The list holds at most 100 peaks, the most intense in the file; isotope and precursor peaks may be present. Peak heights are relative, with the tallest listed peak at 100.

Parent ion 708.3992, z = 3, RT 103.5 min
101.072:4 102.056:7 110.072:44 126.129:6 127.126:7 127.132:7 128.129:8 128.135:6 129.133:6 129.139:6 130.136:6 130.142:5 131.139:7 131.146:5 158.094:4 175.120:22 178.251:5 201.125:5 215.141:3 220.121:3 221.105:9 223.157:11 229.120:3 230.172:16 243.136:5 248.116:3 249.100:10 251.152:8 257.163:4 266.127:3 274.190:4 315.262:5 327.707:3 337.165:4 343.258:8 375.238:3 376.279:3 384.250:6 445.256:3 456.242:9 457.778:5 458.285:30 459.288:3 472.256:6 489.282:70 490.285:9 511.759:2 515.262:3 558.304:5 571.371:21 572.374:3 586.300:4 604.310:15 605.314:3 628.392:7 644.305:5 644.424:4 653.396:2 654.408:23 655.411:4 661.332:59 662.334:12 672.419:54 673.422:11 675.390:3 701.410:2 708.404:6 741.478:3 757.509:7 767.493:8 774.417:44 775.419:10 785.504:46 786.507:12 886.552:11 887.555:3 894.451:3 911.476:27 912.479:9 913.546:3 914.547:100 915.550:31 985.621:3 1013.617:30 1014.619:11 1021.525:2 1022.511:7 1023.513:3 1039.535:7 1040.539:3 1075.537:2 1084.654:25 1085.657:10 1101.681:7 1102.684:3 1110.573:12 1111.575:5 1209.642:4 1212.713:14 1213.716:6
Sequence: (tmt)-IDLTLEVAQHLGN(deam)NTVR - 99%
Modifications: a TMT 6/10/11-plex tag on the N-terminus and deamidation on N13
Theoretical neutral mass: 2122.1585 Da
Mass error: +8.1 ppm
Matched intensity: 92%
Bond coverage: 16 of 16
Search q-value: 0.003
Protein's organism: Desulfitobacterium hafniense
Observed mass: 2122.176 Da
Residues whose order the peaks leave open: none
Assignments:
101.072: imm. Q
102.056: imm. E
110.072: imm. H
126.129: reporter
127.126: reporter
127.132: reporter
128.129: reporter
128.135: reporter
129.133: reporter
129.139: reporter
130.136: reporter
130.142: reporter
131.139: reporter
131.146: reporter
158.094: y1-NH3
175.120: y1
201.125: internal-TV
215.141: internal-LT
223.157: internal-HL-CO
229.120: internal-DL
230.172: cleaved tag
243.136: internal-LE
251.152: internal-HL
257.163: y2-NH3
266.127: internal-QH
274.190: y2
315.262: a1
337.165: internal-AQH
343.258: b1
375.238: y3
456.242: y8++
458.285: b2
459.288: b2 isotope
472.256: y4-NH3
489.282: y4
490.285: y4 isotope
511.759: y9-NH3++
571.371: b3
572.374: b3 isotope
586.300: y5-H2O
604.310: y5
605.314: y5 isotope
644.305: y6-NH3
644.424: a4
654.408: b4-H2O
655.411: b4-H2O isotope
661.332: y6
662.334: y6 isotope
672.419: b4
673.422: b4 isotope
675.390: b10++
708.404: p+++
757.509: a5
767.493: b5-H2O
774.417: y7
775.419: y7 isotope
785.504: b5
786.507: b5 isotope
886.552: a6
887.555: a6 isotope
894.451: y8-NH3
911.476: y8
912.479: y8 isotope
914.547: b6
915.550: b6 isotope
985.621: a7
1013.617: b7
1014.619: b7 isotope
1021.525: y9-H2O
1022.511: y9-NH3
1023.513: y9-NH3 isotope
1039.535: y9
1040.539: y9 isotope
1084.654: b8
1085.657: b8 isotope
1110.573: y10
1111.575: y10 isotope
1209.642: y11
1212.713: b9
1213.716: b9 isotope

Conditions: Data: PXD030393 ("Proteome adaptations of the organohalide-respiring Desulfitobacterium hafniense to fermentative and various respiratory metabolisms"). The biological source of the sample is Desulfitobacterium hafniense DCB-2. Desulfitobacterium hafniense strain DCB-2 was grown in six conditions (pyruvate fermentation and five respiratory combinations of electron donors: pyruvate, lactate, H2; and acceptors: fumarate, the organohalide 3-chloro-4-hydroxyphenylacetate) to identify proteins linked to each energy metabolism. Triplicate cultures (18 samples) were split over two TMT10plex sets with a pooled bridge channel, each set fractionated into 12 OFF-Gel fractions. Sample conditions: strain: DCB-2; material: cells; extract: OFF-Gel peptide fraction; fraction: 01. Proteins were cut into peptides with trypsin. The instrument was Orbitrap Fusion Lumos, and the fragmentation method was HCD.